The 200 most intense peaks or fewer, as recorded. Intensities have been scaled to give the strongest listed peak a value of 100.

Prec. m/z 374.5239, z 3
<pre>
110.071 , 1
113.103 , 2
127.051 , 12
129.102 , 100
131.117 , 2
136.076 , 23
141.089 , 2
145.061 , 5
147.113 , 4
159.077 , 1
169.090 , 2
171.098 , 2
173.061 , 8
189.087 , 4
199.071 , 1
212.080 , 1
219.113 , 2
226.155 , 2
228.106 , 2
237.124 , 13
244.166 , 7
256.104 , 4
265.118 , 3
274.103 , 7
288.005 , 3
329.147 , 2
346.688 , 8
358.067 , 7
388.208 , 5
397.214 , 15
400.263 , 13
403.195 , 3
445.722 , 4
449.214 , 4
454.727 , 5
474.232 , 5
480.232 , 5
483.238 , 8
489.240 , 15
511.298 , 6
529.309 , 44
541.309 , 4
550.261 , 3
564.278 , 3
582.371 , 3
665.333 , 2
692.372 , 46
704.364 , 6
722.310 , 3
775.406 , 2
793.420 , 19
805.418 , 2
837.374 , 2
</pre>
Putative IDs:
* [Carbamidomethyl]-VGDTYERPK (confidence 75%)
* anything else (confidence 25%)
Observed mass: 1120.550 Da
Matched peaks: 129.102: a1+ | 136.076: Imm-Y | 147.113: y1+ | 226.155: y2-H2O+ | 237.124: int(TY-CO) | 244.166: y2+ | 265.118: int(TY) | 274.103: int(GDT) | 329.147: b3+ | 346.688: y5++ | 388.208: y6-H2O++ | 397.214: y6++ | 400.263: y3+ | 445.722: y7-H2O++ | 449.214: int(YER) | 454.727: y7++ | 474.232: y8-H2O++ | 483.238: y8++ | 511.298: y4-H2O+ | 529.309: y4+ | 550.261: int(TYER) | 692.372: y5+ | 775.406: y6-H2O+ | 793.420: y6+

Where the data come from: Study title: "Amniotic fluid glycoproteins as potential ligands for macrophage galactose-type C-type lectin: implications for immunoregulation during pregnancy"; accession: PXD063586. The biological material was derived from Homo sapiens. Conditions of this sample: material: amniotic fluid. Enzyme: trypsin. Source instrument: Orbitrap Exploris 480.